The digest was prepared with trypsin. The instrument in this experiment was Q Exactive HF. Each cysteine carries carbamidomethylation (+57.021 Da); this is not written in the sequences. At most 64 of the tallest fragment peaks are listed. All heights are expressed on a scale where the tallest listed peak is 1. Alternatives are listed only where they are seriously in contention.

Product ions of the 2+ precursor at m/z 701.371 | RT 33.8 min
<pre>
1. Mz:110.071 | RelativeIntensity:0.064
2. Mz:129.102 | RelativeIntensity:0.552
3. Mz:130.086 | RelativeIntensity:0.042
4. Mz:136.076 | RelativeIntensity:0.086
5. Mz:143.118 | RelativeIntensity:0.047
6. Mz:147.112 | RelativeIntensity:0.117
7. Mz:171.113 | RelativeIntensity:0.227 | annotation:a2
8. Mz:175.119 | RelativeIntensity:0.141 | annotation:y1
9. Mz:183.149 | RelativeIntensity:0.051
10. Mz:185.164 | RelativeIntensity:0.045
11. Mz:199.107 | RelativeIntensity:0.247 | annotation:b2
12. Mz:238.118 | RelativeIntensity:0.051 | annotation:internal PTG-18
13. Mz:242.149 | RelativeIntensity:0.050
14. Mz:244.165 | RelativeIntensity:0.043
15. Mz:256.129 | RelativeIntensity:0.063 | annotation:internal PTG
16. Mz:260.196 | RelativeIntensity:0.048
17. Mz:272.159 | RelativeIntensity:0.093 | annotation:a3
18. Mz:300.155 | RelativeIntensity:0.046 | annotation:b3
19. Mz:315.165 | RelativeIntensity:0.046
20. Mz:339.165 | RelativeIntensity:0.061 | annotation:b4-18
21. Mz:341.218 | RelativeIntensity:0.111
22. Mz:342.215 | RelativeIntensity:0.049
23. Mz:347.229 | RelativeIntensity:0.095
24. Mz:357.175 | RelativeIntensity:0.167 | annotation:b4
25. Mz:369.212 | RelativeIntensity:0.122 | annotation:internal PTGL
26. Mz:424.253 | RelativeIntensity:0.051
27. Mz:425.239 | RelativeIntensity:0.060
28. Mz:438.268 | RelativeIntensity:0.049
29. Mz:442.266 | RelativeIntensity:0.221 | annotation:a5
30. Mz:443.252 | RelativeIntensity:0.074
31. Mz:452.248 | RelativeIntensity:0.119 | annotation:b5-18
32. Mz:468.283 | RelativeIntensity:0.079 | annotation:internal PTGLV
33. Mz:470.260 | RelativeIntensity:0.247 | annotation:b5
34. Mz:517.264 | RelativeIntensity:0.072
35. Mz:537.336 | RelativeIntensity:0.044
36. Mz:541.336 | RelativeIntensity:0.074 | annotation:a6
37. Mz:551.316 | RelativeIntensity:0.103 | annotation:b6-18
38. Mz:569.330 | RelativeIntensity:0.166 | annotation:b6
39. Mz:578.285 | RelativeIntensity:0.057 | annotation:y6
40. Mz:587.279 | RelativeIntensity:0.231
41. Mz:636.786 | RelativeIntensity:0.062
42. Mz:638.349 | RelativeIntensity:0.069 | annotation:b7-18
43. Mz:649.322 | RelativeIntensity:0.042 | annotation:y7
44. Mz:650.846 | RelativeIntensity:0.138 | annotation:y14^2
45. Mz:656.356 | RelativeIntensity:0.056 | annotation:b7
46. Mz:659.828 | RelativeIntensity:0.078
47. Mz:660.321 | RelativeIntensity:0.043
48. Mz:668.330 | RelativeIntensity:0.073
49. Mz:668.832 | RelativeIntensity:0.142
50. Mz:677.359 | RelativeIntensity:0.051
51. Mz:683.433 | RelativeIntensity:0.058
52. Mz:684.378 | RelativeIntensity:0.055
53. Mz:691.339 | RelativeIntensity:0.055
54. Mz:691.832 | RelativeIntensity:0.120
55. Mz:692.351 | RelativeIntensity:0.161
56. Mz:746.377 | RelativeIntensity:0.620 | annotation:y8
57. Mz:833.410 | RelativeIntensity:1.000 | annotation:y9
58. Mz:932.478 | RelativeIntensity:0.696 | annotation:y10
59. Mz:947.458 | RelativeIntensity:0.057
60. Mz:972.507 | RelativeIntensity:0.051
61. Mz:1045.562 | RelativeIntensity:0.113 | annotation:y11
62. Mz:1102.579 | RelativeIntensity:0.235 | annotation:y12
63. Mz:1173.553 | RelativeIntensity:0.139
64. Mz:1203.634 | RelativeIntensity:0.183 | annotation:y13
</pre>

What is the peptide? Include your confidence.
TPTGLVSPASGTASR
ID confidence: 99%

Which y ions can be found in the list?
y1, y6, y7, y8, y9, y10, y11, y12, y13 and y14.

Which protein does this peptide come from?
Microtubule-actin cross-linking factor 1 (A0A7M7Q4I4), residues 8094 to 8108.

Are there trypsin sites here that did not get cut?
No missed cleavages.